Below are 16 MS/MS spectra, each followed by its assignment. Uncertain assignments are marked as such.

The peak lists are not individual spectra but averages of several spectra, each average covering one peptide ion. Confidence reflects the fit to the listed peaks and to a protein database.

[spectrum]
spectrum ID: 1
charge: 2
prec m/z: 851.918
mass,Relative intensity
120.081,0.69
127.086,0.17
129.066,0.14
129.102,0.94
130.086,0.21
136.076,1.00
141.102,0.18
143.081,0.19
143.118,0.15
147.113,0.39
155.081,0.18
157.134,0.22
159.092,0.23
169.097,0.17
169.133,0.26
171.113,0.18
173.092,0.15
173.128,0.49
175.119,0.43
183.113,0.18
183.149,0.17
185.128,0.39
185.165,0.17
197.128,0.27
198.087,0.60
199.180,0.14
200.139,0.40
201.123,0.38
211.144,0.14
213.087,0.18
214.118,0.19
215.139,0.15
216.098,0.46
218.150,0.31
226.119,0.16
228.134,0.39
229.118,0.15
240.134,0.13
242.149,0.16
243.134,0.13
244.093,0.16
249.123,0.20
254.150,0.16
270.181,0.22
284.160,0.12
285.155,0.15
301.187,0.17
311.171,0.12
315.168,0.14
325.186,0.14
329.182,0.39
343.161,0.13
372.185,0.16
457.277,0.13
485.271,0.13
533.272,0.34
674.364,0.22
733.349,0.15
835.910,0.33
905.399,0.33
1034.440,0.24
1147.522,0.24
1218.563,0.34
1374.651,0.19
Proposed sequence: GSALK[Formyl]ALEGDAEWEAK
Chance of being right: 99%
Elemental formula: C74H115N19O27 | Theoretical neutral mass: 1701.8210 Da
Fragment ions:
147.113 → y1
218.150 → y2
533.272 → y4
733.349 → y6
905.399 → y8
1034.440 → y9
1147.522 → y10
1218.563 → y11
1374.651 → y12
216.098 → b3
329.182 → b4
485.271 → b5
129.102 → y1-H2O
130.086 → y1-NH3
200.139 → y2-H2O
201.123 → y2-NH3
198.087 → b3-H2O
311.171 → b4-H2O
301.187 → a4
457.277 → a5
244.093 → GDA internal
159.092 → immonium W

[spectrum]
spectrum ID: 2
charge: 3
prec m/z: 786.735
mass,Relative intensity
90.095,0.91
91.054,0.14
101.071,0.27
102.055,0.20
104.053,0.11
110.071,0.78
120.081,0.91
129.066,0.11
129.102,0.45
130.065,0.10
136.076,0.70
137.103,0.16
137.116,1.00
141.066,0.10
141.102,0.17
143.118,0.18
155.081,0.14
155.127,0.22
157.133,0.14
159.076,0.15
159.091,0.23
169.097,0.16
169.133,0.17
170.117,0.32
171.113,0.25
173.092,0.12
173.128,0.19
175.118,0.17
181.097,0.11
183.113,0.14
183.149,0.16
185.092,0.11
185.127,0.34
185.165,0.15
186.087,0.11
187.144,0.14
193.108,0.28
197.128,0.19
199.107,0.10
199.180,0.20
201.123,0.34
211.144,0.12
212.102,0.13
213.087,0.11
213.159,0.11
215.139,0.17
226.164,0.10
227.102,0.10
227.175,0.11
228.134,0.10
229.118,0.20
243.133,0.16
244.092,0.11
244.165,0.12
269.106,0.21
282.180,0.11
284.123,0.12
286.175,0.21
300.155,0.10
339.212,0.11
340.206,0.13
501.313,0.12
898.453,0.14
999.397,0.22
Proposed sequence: HMGWTEAADLIVK[Label:13C(6)15N(2)]GMEGAINAK[Label:13C(6)15N(2)]
Chance of being right: 90%
Elemental formula: C90[13C]12H164N24[15N]4O31S2 | Theoretical neutral mass: 2357.1843 Da | Species: Escherichia coli
Fragment ions:
155.127 → y1
226.164 → y2
340.206 → y3
898.453 → y9
269.106 → b2
999.397 → b9
137.116 → y1-H2O
102.055 → immonium E
104.053 → immonium M
110.071 → immonium H
159.091 → immonium W

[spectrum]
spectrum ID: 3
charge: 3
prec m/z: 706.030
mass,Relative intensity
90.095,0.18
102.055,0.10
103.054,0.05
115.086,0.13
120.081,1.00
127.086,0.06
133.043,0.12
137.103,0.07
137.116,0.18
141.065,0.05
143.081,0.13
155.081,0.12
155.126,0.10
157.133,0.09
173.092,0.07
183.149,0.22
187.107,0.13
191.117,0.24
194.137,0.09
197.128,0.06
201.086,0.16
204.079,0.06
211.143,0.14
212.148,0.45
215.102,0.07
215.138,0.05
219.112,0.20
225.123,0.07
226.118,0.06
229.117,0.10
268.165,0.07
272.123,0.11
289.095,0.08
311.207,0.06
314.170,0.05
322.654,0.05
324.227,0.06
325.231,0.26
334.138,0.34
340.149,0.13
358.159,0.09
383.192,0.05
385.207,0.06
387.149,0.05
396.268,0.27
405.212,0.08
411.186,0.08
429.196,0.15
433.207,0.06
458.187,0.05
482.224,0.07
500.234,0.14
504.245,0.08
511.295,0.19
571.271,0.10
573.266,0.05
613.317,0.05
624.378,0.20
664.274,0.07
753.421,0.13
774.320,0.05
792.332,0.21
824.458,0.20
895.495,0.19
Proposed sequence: FADVAC[Carbamidomethyl]AGPLLAAE[Carbamidomethyl]LD[Carbamidomethyl]ALGK
Chance of being right: 30%
Competing matches: FADVAC[Carbamidomethyl]AGPLLAAE[Carbamidomethyl]LDALGK[Carbamidomethyl] - 30%; FADVAC[Carbamidomethyl]AGPLLAAELD[Carbamidomethyl]ALGK[Carbamidomethyl] - 30%
The peaks do not settle the modification site.
Species: Escherichia coli
Fragment ions under the best match:
219.112 → b2
334.138 → b3
433.207 → b4
504.245 → b5
664.274 → b6
792.332 → b8
187.107 → y2-NH3
774.320 → b8-H2O
191.117 → a2
405.212 → a4
226.118 → AGP internal
268.165 → GPL internal
289.095 → C[Carbamidomethyl]AG internal
324.227 → PLL internal
120.081 → immonium F
133.043 → immonium C(cam)

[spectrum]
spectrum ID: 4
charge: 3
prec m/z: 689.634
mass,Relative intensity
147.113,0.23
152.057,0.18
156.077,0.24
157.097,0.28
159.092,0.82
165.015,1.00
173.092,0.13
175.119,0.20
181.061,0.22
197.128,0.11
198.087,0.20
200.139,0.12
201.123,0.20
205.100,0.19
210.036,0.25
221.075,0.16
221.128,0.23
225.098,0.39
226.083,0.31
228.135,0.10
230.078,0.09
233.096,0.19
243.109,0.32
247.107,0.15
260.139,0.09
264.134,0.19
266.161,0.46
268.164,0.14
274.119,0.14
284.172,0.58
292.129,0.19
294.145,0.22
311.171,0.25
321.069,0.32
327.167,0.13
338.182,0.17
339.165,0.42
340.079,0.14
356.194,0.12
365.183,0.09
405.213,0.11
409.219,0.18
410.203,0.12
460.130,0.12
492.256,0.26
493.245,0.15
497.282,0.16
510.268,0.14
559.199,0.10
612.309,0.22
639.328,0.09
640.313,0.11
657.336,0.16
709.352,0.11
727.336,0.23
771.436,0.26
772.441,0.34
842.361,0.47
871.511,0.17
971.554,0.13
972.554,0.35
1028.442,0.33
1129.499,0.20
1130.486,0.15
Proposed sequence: QNLATFC[Dioxidation]QTWDDDNVHK
Chance of being right: 98%
Elemental formula: C87H127N25O32S | Theoretical neutral mass: 2065.8800 Da
Fragment ions:
147.113 → y1
284.172 → y2
497.282 → y4
612.309 → y5
727.336 → y6
842.361 → y7
1028.442 → y8
1129.499 → y9
243.109 → b2
356.194 → b3
266.161 → y2-H2O
225.098 → b2-H2O
226.083 → b2-NH3
338.182 → b3-H2O
339.165 → b3-NH3
409.219 → b4-H2O
410.203 → b4-NH3
510.268 → b5-H2O
657.336 → b6-H2O
460.130 → DDDN internal
159.092 → immonium W
1130.486 → y9 isotope

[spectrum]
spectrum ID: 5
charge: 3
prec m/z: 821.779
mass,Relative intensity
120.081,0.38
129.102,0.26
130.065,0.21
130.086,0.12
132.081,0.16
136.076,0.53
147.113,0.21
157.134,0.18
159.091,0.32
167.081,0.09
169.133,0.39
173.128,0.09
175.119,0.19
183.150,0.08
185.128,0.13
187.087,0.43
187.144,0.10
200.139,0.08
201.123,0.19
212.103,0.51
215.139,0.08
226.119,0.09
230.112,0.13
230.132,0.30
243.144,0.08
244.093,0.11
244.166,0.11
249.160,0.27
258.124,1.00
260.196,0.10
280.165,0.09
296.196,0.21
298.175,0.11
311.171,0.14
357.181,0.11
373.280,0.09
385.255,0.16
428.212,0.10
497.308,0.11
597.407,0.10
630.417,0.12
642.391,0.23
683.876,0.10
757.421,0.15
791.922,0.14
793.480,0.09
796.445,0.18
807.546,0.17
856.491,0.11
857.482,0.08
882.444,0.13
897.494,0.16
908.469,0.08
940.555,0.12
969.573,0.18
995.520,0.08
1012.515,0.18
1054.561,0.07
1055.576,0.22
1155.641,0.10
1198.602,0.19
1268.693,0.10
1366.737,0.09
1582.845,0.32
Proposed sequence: AWVPVTQVPNCWLLVDGVNKPK
Chance of being right: 90%
Elemental formula: C115H179N29O29S | Theoretical neutral mass: 2462.3144 Da | Species: Escherichia coli
Fragment ions:
147.113 → y1
244.166 → y2
642.391 → y6
757.421 → y7
856.491 → y8
969.573 → y9
1582.845 → y14
791.922 → y14++
258.124 → b2
129.102 → y1-H2O
130.086 → y1-NH3
230.132 → a2
280.165 → PVT-H2O internal
296.196 → VPV internal
298.175 → PVT internal
311.171 → VPN internal
159.091 → immonium W
857.482 → y8 isotope

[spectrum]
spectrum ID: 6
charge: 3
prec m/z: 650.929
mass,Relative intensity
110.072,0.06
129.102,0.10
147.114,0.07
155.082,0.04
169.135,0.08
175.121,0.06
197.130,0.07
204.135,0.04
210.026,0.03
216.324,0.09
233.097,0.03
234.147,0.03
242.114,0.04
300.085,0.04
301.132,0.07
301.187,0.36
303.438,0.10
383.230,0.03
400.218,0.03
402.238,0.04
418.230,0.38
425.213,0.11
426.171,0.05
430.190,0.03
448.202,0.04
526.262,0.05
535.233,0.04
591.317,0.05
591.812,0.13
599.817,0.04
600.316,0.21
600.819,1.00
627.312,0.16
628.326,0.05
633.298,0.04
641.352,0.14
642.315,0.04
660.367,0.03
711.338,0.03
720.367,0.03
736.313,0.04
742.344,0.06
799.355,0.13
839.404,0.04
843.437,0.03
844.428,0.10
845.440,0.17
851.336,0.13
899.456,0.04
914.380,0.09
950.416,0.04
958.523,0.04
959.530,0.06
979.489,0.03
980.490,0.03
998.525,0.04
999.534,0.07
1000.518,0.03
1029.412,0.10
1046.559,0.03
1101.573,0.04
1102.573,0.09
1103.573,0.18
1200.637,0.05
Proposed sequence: HYFSSNDADDGDTTY[Oxidation]AR
Chance of being right: 99%
Elemental formula: C81H111N23O34 | Theoretical neutral mass: 1949.7664 Da | Species: Escherichia coli
Fragment ions:
175.121 → y1
425.213 → y3
526.262 → y4
627.312 → y5
742.344 → y6
799.355 → y7
914.380 → y8
1029.412 → y9
301.132 → b2
448.202 → b3
535.233 → b4
736.313 → b6
851.336 → b7
426.171 → b7++
430.190 → b3-H2O
110.072 → immonium H
628.326 → y5 isotope

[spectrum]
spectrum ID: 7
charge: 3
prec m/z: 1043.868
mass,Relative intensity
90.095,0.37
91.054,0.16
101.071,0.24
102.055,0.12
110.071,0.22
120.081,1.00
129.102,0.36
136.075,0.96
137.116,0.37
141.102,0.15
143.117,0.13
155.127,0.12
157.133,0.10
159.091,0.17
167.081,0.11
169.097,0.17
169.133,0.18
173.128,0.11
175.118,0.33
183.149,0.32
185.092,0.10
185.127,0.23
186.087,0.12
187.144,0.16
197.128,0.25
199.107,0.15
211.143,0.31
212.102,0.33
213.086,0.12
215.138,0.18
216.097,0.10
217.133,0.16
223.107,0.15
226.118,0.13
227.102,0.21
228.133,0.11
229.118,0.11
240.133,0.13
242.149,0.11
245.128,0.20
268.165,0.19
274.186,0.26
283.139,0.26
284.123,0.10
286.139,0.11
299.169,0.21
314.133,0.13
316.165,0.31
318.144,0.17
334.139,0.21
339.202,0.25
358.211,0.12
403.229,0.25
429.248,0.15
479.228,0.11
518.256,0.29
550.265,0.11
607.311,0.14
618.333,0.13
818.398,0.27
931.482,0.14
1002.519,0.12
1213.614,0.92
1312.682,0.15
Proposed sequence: LPFAYAK[Carbamyl]DGISYTFSIVPNALGKDDEVR
Chance of being right: 90%
Elemental formula: C143H217N35O44 | Theoretical neutral mass: 3128.5819 Da | Species: Escherichia coli
Fragment ions:
175.118 → y1
274.186 → y2
403.229 → y3
518.256 → y4
818.398 → y7
931.482 → y8
1002.519 → y9
1213.614 → y11
607.311 → y11++
1312.682 → y12
211.143 → b2
358.211 → b3
429.248 → b4
550.265 → y10-NH3++
183.149 → a2
157.133 → AL-CO internal
169.133 → VP-CO internal
185.127 → AL internal
186.087 → NA internal
197.128 → VP internal
212.102 → PN internal
217.133 → PF-CO internal
229.118 → EV internal
242.149 → ALG internal
245.128 → PF internal
283.139 → PNA internal
286.139 → DGI internal
299.169 → NAL internal
316.165 → PFA internal
479.228 → PFAY internal
102.055 → immonium E
120.081 → immonium F
136.075 → immonium Y

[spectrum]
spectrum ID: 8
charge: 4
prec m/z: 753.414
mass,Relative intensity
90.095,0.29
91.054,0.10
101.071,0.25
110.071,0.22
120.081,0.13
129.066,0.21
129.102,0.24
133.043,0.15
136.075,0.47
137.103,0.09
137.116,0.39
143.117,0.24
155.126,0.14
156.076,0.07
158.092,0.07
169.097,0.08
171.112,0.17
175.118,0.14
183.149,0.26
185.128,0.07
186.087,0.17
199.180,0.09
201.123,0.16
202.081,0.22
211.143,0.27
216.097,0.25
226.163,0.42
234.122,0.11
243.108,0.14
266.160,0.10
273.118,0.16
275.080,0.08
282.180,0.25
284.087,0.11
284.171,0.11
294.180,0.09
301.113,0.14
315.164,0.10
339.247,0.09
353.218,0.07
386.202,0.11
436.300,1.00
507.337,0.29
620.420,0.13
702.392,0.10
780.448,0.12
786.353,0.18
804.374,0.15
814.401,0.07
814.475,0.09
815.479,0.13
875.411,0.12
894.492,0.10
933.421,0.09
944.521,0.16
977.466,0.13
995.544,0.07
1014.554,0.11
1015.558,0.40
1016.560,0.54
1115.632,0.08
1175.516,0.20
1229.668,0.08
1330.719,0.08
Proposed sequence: KLLAEAGYTADK[Label:13C(6)15N(2)]PLTINLLYNTSDLHK
Chance of being right: 60%
Fragment ions:
284.171 → y2
234.122 → y6+++
814.401 → y7
977.466 → y8
129.102 → y1-H2O
266.160 → y2-H2O
110.071 → immonium H
136.075 → immonium Y

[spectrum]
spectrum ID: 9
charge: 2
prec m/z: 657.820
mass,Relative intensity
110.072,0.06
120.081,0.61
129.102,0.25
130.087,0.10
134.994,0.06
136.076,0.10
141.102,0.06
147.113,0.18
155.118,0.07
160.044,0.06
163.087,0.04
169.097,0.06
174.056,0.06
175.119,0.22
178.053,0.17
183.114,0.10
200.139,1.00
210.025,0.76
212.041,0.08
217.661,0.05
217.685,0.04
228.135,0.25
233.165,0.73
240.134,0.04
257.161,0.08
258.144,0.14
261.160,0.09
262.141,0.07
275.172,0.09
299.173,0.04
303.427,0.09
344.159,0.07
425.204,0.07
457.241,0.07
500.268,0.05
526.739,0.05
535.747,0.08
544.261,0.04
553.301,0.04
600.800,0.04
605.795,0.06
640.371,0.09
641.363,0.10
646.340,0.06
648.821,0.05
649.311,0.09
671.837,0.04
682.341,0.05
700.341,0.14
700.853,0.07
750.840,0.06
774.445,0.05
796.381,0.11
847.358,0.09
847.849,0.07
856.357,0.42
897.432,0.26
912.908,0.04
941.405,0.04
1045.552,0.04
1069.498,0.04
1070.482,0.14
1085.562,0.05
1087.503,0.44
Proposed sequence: NIW[Trp->Kynurenin]TNEKYDK
Chance of being right: 99%
Elemental formula: C58H87N15O20 | Theoretical neutral mass: 1313.6252 Da
Fragment ions:
147.113 → y1
262.141 → y2
425.204 → y3
553.301 → y4
682.341 → y5
796.381 → y6
897.432 → y7
1087.503 → y8
544.261 → y8++
600.800 → y9++
228.135 → b2
129.102 → y1-H2O
130.087 → y1-NH3
1069.498 → y8-H2O
1070.482 → y8-NH3
535.747 → y8-NH3++
200.139 → a2
648.821 → precursor-H2O++
649.311 → precursor-NH3++
136.076 → immonium Y

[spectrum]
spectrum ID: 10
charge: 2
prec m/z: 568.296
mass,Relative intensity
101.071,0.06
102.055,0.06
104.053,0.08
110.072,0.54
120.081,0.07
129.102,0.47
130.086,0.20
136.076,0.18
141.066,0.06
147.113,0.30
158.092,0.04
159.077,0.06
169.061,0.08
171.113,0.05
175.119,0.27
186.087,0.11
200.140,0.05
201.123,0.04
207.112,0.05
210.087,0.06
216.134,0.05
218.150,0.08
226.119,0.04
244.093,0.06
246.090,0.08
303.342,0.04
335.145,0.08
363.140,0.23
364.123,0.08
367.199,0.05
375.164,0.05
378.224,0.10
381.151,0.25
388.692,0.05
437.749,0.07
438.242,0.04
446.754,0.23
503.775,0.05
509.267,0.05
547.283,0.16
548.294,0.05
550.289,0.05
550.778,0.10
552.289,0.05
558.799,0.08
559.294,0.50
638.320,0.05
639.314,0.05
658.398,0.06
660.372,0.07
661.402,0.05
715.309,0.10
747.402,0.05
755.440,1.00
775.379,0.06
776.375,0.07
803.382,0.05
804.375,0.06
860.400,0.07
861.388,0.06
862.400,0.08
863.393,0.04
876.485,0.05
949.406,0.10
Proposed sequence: ENHPQLLER
Chance of being right: 99%
Elemental formula: C48H78N16O16 | Theoretical neutral mass: 1134.5782 Da | Species: Escherichia coli
Fragment ions:
175.119 → y1
755.440 → y6
378.224 → y6++
446.754 → y7++
503.775 → y8++
244.093 → b2
381.151 → b3
158.092 → y1-NH3
437.749 → y7-H2O++
438.242 → y7-NH3++
363.140 → b3-H2O
364.123 → b3-NH3
102.055 → a1
559.294 → precursor-H2O++
226.119 → PQ internal
101.071 → immonium Q
110.072 → immonium H

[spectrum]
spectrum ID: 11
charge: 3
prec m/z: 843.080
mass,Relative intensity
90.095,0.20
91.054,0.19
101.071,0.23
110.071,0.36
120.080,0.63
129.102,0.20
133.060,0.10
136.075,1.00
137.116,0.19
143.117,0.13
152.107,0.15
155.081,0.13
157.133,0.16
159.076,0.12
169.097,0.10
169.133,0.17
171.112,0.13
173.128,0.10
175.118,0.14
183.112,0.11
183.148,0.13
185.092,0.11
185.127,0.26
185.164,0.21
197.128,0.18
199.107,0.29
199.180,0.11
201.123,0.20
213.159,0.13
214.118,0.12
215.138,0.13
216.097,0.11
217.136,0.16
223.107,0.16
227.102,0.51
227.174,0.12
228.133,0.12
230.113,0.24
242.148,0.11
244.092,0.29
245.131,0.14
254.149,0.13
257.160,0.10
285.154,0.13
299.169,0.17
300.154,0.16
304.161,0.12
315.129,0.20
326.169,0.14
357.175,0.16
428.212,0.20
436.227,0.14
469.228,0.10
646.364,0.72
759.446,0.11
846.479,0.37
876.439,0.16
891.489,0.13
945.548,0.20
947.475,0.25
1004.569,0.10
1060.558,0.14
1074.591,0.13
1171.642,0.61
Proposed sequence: LADDALNGVTGLVEYHEHFNR[Label:13C(6)15N(4)]F
Chance of being right: 60%
Fragment ions:
185.127 → b2
300.154 → b3
357.175 → y5-NH3++
157.133 → a2
285.154 → LNG internal
299.169 → ALN internal
110.071 → immonium H
120.080 → immonium F
136.075 → immonium Y

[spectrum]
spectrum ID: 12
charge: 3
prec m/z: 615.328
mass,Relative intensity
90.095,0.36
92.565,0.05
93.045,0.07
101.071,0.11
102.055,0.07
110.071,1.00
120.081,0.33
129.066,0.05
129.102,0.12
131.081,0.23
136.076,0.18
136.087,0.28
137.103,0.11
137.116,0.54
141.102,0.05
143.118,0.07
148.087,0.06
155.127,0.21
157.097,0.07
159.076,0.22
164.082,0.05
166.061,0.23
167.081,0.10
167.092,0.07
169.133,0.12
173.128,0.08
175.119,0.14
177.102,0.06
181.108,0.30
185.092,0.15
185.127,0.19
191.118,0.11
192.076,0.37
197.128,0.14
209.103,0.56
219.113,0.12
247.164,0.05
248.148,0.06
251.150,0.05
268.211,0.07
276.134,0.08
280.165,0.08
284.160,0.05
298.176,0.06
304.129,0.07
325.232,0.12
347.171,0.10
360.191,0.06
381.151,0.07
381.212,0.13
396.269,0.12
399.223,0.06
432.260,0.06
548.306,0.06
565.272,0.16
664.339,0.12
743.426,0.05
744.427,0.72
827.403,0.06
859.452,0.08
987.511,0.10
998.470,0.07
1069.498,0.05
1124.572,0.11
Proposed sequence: AHPSLTLHQDPVYVTR[Label:13C(6)15N(4)]
Chance of being right: 90%
Elemental formula: C76[13C]6H128N20[15N]4O24 | Theoretical neutral mass: 1842.9616 Da | Species: Escherichia coli
Fragment ions:
185.127 → y1
548.306 → y4
744.427 → y6
859.452 → y7
987.511 → y8
1124.572 → y9
209.103 → b2
181.108 → a2
280.165 → PSL-H2O internal
298.176 → PSL internal
360.191 → PVY internal
381.151 → HQD internal
399.223 → PSLT internal
101.071 → immonium Q
110.071 → immonium H
136.076 → immonium Y

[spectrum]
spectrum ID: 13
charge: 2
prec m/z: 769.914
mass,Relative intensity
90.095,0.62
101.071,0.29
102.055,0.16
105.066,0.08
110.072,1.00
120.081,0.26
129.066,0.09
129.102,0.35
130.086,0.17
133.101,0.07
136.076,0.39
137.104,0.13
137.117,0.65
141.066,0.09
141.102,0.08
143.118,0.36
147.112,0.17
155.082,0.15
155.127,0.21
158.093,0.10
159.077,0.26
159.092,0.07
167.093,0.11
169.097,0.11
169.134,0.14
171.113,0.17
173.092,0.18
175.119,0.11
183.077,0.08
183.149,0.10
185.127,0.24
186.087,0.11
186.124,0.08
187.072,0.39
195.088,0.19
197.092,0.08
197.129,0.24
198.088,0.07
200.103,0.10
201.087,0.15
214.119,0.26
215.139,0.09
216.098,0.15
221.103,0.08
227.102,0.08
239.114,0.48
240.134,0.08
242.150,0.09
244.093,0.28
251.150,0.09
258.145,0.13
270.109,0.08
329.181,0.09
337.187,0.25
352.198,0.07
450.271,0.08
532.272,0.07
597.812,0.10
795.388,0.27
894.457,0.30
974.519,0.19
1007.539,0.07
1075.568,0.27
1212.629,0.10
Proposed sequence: VNIHTGEVEVIYR[Label:13C(6)15N(4)]
Chance of being right: 90%
Elemental formula: C62[13C]6H109N15[15N]4O21 | Theoretical neutral mass: 1537.8128 Da | Species: Escherichia coli
Fragment ions:
185.127 → y1
974.519 → y8
1075.568 → y9
1212.629 → y10
214.119 → b2
597.812 → y10-H2O++
197.092 → b2-NH3
186.124 → a2
352.198 → IHT internal
102.055 → immonium E
110.072 → immonium H
136.076 → immonium Y

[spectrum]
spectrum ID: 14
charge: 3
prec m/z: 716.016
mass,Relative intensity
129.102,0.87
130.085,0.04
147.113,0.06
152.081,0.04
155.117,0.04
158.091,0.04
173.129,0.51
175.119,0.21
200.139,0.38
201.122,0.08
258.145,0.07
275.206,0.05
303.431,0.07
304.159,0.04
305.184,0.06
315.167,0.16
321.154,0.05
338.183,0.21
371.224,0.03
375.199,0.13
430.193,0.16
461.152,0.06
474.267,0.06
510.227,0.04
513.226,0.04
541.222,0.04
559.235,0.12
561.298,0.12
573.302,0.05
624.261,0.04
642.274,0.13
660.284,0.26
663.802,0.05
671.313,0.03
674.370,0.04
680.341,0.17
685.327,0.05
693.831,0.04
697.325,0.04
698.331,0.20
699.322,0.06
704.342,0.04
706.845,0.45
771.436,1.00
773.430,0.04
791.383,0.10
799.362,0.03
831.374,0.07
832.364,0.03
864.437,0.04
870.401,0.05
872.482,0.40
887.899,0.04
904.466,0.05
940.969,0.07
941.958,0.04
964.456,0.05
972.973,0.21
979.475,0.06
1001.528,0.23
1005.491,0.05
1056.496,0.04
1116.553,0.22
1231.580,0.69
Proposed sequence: SIGLIHQDN[Deamidated]STDAM[Oxidation]EEIKK
Chance of being right: 45%
Competing matches: SIGLIHQ[Deamidated]DNSTDAM[Oxidation]EEIKK - 45%
The peaks do not settle the modification site.
Species: Escherichia coli
Fragment ions under the best match:
147.113 → y1
275.206 → y2
699.322 → y12++
201.122 → b2
258.145 → b3
371.224 → b4
864.437 → b8
979.475 → b9
129.102 → y1-H2O
130.085 → y1-NH3
315.167 → y5-NH3++
964.456 → y17-H2O++
173.129 → a2

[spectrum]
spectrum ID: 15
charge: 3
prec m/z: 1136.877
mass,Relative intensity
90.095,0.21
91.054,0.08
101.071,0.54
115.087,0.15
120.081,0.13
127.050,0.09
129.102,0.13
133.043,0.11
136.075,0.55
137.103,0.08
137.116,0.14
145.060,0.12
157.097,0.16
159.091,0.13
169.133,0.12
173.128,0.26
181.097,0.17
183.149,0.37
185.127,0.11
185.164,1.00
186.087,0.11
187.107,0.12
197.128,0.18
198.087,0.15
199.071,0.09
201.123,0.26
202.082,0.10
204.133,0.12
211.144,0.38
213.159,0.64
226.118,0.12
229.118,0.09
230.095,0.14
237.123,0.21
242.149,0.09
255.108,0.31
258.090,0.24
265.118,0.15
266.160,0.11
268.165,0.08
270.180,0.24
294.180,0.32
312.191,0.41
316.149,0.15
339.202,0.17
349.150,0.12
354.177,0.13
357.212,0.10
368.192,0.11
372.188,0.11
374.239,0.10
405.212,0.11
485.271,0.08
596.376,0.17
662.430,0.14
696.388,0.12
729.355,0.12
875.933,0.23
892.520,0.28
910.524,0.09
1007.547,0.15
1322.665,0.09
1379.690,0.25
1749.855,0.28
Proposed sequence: IVGSQPLTYGQSITDPC[Carboxymethyl]LGWEDTER[Carboxymethyl]LVEK[Carboxymethyl]
Chance of being right: 60%
Fragment ions:
213.159 → b2
270.180 → b3
357.212 → b4
485.271 → b5
187.107 → y1-H2O
316.149 → y2-H2O
372.188 → y5-NH3++
339.202 → b4-H2O
185.164 → a2
294.180 → PLT-H2O internal
312.191 → PLT internal
349.150 → YGQ internal
101.071 → immonium Q
136.075 → immonium Y
159.091 → immonium W

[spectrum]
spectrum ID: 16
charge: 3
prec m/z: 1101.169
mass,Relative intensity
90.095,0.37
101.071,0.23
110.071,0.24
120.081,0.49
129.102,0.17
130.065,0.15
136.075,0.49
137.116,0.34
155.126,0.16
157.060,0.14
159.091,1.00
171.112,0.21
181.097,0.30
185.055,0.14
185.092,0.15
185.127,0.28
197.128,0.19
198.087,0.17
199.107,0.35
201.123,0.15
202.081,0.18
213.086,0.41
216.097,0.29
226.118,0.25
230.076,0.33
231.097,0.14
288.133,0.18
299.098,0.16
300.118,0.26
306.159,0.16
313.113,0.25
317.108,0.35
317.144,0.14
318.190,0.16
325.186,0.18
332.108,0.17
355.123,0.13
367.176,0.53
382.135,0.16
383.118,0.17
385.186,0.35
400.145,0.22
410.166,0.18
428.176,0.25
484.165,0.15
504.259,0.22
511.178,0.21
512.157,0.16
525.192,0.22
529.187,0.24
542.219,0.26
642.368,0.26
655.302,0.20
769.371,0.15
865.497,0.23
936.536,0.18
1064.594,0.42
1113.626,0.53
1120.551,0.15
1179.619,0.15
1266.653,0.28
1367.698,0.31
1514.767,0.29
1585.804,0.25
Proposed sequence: SNN[Deamidated]TEPTWFPDSQNLAFTSDQ[Deamidated]AGRPQVYK[Deamidated]
Chance of being right: 10%
Competing matches: SNN[Deamidated]TEPTWFPDSQN[Deamidated]LAFTSDQAGRPQVYK[Deamidated] - 10%; SNN[Deamidated]TEPTWFPDSQNLAFTSDQAGR[Deamidated]PQVYK[Deamidated] - 5%; SNN[Deamidated]TEPTWFPDSQ[Deamidated]NLAFTSDQAGRPQVYK[Deamidated] - 5%
The peaks do not settle the modification site.
Fragment ions under the best match:
202.081 → b2
317.108 → b3
185.055 → b2-NH3
299.098 → b3-H2O
400.145 → b4-H2O
529.187 → b5-H2O
300.118 → PDS internal
325.186 → PQV internal
332.108 → SDQ[Deamidated] internal
367.176 → PTW-H2O internal
385.186 → PTW internal
428.176 → PDSQ internal
542.219 → PDSQN internal
655.302 → PDSQNL internal
101.071 → immonium Q
120.081 → immonium F
136.075 → immonium Y
159.091 → immonium W

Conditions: The biological material was derived from Escherichia coli. The peptide ions were fragmented by HCD.